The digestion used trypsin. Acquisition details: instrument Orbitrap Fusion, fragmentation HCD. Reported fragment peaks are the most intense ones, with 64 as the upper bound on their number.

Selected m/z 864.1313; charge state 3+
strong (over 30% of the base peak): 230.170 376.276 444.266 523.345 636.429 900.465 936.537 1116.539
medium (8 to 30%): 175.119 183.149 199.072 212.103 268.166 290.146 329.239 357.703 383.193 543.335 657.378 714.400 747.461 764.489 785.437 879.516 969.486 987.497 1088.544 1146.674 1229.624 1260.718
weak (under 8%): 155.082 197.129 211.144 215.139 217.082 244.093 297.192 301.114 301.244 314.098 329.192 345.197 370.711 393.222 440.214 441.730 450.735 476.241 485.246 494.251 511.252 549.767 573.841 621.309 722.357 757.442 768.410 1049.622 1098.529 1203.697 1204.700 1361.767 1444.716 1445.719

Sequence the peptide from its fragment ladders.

The neutral mass of the precursor (m/z 864.1313, 3+) is 2589.372 Da.

Here is the y series, read from the C-terminus and starting from water plus a proton (19.018):
y1 376.276: +357.258 = K(+229.16)
y2 523.345: +147.069 = F
y3 636.429: +113.084 = L/I
y4 764.489: +128.060 = Q
y5 879.516: +115.027 = D
y6 936.537: +57.021 = G
y7 1049.622: +113.085 = L/I
y8 1146.674: +97.052 = P
y9 1203.697: +57.023 = G
y10 1260.718: +57.021 = G
y11 1361.767: +101.049 = T
What remains between the final y ion and the whole peptide (MH+)? 1228.61 = a gap that this step does not resolve

b ladder, read from the N-terminal end, beginning with a proton (1.007):
b1 329.239: +328.232 = V with the terminal +229.16
b2 444.266: +115.027 = D
b3 543.335: +99.069 = V
b4 657.378: +114.043 = N
b5 714.400: +57.022 = G
b6 785.437: +71.037 = A
b7 900.465: +115.028 = D
b8 987.497: +87.032 = S
b9 1116.539: +129.042 = E
b10 1229.624: +113.085 = L/I
b 1444.716: +215.092 = a gap that may be N + T, or Q + S (this step gives no order)

The matched sequence, [+229.1629]-VDVNGADSELTGGPLGDQIFK[+229.1629], has a theoretical mass of 2589.369 Da. Caveat: nothing in these steps tells L from I.

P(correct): 99%
Peak identities:
mz,ion
523.345,y2
376.276,y1
900.465,b7
936.537,y6
444.266,b2
1116.539,b9
230.170,whole tag
636.429,y3
764.489,y4
714.400,b5
657.378,b4
785.437,b6
543.335,b3
183.149,int(PL-CO)
879.516,y5
383.193,int(PLGD)
987.497,b8
747.461,y4-NH3
1146.674,y8
329.239,b1
969.486,b8-H2O
1088.544,a9
268.166,int(GPL)
212.103,int(GGP)
1229.624,b10
199.072,int(SE-H2O)
1260.718,y10
757.442,a6
155.082,int(GP)
1098.529,b9-H2O
211.144,int(PL)
244.093,int(DQ)
1445.719,b13 M+1
573.841,y8++
1444.716,b13
511.252,int(PLGDQ)
301.114,int(GDQ)
301.244,a1
217.082,int(SE)
1049.622,y7
215.139,int(LT)
1204.700,y9 M+1
1203.697,y9
768.410,b6-NH3
197.129,int(LT-H2O)
1361.767,y11